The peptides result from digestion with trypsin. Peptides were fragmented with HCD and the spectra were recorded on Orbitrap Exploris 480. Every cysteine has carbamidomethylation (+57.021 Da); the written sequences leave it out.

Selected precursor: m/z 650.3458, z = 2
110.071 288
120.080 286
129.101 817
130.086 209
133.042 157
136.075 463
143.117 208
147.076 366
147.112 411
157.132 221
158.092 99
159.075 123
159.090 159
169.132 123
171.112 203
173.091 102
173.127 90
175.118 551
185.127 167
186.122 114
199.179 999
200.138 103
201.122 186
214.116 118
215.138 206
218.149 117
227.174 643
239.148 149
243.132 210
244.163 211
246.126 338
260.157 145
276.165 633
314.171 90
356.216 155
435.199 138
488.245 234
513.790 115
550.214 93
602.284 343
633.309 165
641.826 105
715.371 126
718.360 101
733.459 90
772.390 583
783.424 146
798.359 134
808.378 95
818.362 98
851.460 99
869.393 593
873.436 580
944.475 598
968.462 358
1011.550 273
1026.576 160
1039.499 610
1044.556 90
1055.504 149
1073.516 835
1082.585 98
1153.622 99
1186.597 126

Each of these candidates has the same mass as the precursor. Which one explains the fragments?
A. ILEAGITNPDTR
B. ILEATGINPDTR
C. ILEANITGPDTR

B fits best.

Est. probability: 0.99
Identified fragments:
mz,ion
175.118,y1
276.165,y2
488.245,y4
602.284,y5
715.371,y6
772.390,y7
873.436,y8
944.475,y9
1073.516,y10
1186.597,y11
227.174,b2
356.216,b3
158.092,y1-NH3
1055.504,y10-H2O
199.179,a2
641.826,precursor-NH3++
143.117,int(GI-CO)
159.075,int(TG)
171.112,int(GI)
173.091,int(AT)
215.138,int(LE-CO)
243.132,int(LE)
314.171,int(LEA)